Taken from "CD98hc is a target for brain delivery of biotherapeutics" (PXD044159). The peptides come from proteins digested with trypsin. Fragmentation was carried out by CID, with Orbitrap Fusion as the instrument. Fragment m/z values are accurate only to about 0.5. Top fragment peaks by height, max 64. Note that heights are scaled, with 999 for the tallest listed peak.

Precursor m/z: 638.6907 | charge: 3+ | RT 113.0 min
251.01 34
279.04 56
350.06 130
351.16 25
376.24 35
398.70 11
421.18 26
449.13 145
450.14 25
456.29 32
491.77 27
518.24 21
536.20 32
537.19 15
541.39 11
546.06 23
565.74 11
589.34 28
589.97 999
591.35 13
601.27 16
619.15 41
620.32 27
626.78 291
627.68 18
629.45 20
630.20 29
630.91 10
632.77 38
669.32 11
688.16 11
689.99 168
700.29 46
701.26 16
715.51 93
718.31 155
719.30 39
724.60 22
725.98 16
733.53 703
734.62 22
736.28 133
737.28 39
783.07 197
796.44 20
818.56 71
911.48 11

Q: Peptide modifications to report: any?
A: Modified: yes (a TMT 6/10/11-plex tag on K16).

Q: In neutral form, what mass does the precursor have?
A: A neutral mass of 1913.050 Da follows from (m/z − 1.00728) × 3.

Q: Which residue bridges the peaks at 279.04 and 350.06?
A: A residue mass of 71.04, that of alanine (A), matches the observed gap of 71.02.

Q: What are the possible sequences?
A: DYAVSTVPVADGLHLK[TMT6plex]
P(correct): 99%

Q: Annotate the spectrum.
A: 251.01 a2, 279.04 b2, 350.06 b3, 351.16 b3 M+1, 376.24 y1, 449.13 b4, 450.14 b4 M+1, 456.29 y6^2, 491.77 y7^2, 518.24 b5-H2O, 536.20 b5, 537.19 b5 M+1, 589.97 y9^2, 619.15 b6-H2O, 689.99 y11^2, 718.31 b7-H2O, 719.30 b7-H2O M+1, 733.53 y12^2, 736.28 b7, 737.28 b7 M+1, 783.07 y13^2, 818.56 y14^2